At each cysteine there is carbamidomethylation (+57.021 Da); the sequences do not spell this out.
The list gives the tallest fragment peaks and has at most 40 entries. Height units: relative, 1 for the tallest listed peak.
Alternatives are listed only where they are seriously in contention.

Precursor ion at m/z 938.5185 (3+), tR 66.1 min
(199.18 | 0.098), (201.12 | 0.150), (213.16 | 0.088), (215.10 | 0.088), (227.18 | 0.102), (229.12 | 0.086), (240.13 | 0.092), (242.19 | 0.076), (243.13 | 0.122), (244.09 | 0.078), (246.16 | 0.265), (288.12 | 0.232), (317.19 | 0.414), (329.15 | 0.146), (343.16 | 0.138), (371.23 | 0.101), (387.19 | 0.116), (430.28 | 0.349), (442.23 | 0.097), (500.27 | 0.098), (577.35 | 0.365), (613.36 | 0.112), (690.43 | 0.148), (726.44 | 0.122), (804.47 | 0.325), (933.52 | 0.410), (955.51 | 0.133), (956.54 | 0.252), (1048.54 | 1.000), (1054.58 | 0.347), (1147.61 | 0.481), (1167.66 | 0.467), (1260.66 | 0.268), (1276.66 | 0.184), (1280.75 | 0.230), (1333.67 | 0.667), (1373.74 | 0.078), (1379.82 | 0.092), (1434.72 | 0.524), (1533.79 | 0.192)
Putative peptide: LKELELNDVLIVTGEVDENLFLAAR
Posterior probability: 99%
Elemental formula: C126H209N31O41 | Monoisotopic mass: 2812.5222 Da | Precursor mass error: +4.1 ppm | From protein: Large ribosomal subunit protein uL4 (rplD, B6EPS6) | Location: 137-161 | Species: Aliivibrio salmonicida
Ions assigned: [(246.16, "y2"), (317.19, "y3"), (430.28, "y4"), (577.35, "y5"), (690.43, "y6"), (804.47, "y7"), (933.52, "y8"), (1048.54, "y9"), (1147.61, "y10"), (1276.66, "y11"), (1333.67, "y12"), (1434.72, "y13"), (1533.79, "y14"), (242.19, "b2"), (371.23, "b3"), (613.36, "b5"), (726.44, "b6"), (955.51, "b8"), (1054.58, "b9"), (1167.66, "b10"), (1280.75, "b11"), (1379.82, "b12"), (199.18, "internal LI-CO"), (201.12, "internal VT"), (213.16, "internal VL"), (215.10, "internal DV"), (227.18, "internal LI"), (229.12, "internal EV"), (243.13, "internal EL"), (244.09, "internal EN"), (288.12, "internal TGE"), (329.15, "internal NDV"), (343.16, "internal LND"), (387.19, "internal VTGE"), (442.23, "internal LNDV"), (500.27, "internal KELE")]

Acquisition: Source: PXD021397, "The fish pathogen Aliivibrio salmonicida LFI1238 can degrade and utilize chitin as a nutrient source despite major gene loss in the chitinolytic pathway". Sample: Aliivibrio salmonicida LFI1238. Cultures in minimal medium with 1% beta-chitin harvested at mid-exponential phase; supernatant, pellet and chitin-bound fractions; BugBuster lysis, TCA precipitation, short SDS-gel cleanup, in-gel trypsin digestion, C18 ZipTip; label-free LC-MS/MS on Q Exactive. Sample details: strain: LFI1238; medium: minimal medium with 1% beta-chitin as sole carbon source; time: mid-exponential phase. The sample was digested using trypsin. Spectra from Q Exactive, fragmentation method HCD.